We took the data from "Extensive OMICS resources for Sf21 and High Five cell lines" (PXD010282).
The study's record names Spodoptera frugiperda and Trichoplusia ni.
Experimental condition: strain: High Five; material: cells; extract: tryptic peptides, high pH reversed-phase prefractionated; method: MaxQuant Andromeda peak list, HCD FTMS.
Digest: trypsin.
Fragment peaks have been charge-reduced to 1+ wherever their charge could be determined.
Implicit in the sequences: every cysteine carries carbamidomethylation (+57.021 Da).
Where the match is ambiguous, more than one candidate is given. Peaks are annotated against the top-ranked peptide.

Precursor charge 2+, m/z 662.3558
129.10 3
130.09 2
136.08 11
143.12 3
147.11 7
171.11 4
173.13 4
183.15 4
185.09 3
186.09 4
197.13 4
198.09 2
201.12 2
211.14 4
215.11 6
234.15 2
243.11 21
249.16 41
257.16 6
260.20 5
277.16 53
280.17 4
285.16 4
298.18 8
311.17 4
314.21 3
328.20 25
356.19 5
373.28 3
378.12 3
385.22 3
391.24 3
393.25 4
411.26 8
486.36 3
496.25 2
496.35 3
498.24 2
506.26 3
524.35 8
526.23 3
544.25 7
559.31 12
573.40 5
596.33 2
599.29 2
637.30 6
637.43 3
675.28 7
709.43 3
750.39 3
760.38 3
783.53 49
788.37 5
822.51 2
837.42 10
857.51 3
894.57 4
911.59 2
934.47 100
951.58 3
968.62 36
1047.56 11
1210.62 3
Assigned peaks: y(1)-H2O = 129.10, y(1)-NH3 = 130.09, immonium Y = 136.08, y(1) = 147.11, int. SI-CO = 173.13, int. IP-CO = 183.15, int. PS = 185.09, int. SI = 201.12, int. IP = 211.14, a(2) = 249.16, y(2) = 260.20, b(2) = 277.16, int. IPS-H2O = 280.17, int. IPS = 298.18, int. MDM = 378.12, y(3) = 391.24, int. IPSI = 411.26, y(4) = 506.26, int. PSIMD = 544.25, y(5) = 637.30, int. PSIMDM = 675.28, y(6) = 750.39, y(7) = 837.42, y(8) = 934.47, y(9) = 1047.56, y(10) = 1210.62
Likeliest peptide: IYIPSIMDMIK, 0.99
PTMs: none
Chemical formula: C61H102N12O16S2
Theoretical neutral mass: 1322.6978 Da
Matched intensity: 55%
Cleavages seen: 10 of 10
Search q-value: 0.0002
Species: Trichoplusia ni
Measured neutral mass: 1322.697 Da
Order taken from the database: none